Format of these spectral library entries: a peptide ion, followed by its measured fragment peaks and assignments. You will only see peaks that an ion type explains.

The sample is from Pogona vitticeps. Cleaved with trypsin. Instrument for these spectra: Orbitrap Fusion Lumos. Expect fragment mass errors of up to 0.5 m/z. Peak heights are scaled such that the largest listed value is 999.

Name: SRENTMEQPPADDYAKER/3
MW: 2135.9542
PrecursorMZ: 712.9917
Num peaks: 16
503.3 48 y4
533.0 173 y9^2+
537.3 57 b9^2+
572.5 93 y10-H2O^2+
581.3 839 y10^2+
588.2 144 b5
666.3 138 y5
707.3 284 precursor-H2O^3+
719.4 224 b6
781.5 103 y6
848.4 471 b7
896.4 139 y7
967.5 183 y8
976.4 999 b8
1064.5 754 y9
1161.6 695 y10
Est. probability: 99%

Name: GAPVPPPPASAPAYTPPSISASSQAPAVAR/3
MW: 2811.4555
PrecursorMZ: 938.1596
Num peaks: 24
226.2 52 b3
325.2 46 b4
513.3 108 y5
584.4 74 y6
712.5 65 y7
720.1 999 y15^2+
770.6 37 y16^2+
799.5 122 y8
871.6 49 b10
886.5 180 y9
942.5 112 b11
957.5 95 y10
1044.5 284 y11
1050.5 268 y22^2+
1110.6 63 b13
1157.7 71 y12
1196.3 73 y25^2+
1244.8 315 y26^2+ or y13
1273.7 101 b14
1341.7 258 y14
1356.7 68 b15-H2O
1374.7 442 b15
1438.7 339 y15
1539.9 40 y16
Est. probability: 99%

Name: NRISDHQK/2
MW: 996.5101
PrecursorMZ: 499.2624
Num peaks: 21
254.3 37 b2-NH3
257.3 107 y2-H2O
258.3 171 y2-NH3
271.3 30 b2
275.3 99 y2
362.5 256 b6^2+
412.4 412 y3
426.5 691 b7^2+
471.4 27 b4
490.6 999 precursor-H2O^2+
569.3 31 b5-NH3
586.4 740 b5
614.4 27 y5
695.4 42 a6
705.4 103 b6-H2O
723.4 783 b6
727.4 54 y6
823.5 51 a7
833.4 29 b7-H2O
851.4 248 b7
852.4 33 b7 isotope
Est. probability: 99%

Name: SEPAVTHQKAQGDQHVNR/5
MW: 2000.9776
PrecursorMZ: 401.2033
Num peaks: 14
175.1 389 y1
189.1 764 a2
217.2 397 b2
289.2 317 y2
385.3 604 b4 or y10^3+
388.2 999 y3
525.3 444 y4 or b10^2+
563.9 737 y15^3+
577.1 439 y10^2+
653.3 263 y5
709.4 219 y12^2+
759.9 321 y13^2+
825.3 344 y7
1024.5 248 y9
Est. probability: 99%

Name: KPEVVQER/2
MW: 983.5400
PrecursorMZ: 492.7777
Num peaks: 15
175.1 51 y1
226.2 54 b2
337.3 48 b3-H2O
355.1 24 b3
428.9 419 y7^2+
432.1 40 y3
454.3 103 b4
483.6 193 precursor-H2O^2+
531.4 113 y4
553.3 128 b5
630.4 196 y5
741.4 40 y6-H2O
759.4 247 y6
810.5 35 b7
856.4 999 y7
Est. probability: 99%

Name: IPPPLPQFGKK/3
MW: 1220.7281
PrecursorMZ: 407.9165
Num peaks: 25
183.2 334 a2
211.2 168 b2
275.2 67 y2
308.2 133 b3
332.2 133 y3
338.1 151 y9^3+
352.9 142 y6^2+
370.4 216 y10^3+
372.1 114 b7^2+
377.2 120 a4
405.3 283 b4
457.8 175 y8^2+
479.3 260 y4
506.5 999 y9^2+
518.4 101 b5
519.3 46 b5 isotope
538.3 69 b10^2+
555.0 174 y10^2+
590.4 125 y5-NH3
607.4 64 y5
615.4 302 b6
704.4 479 y6
817.6 94 y7
914.5 457 y8
1011.6 88 y9
Est. probability: 99%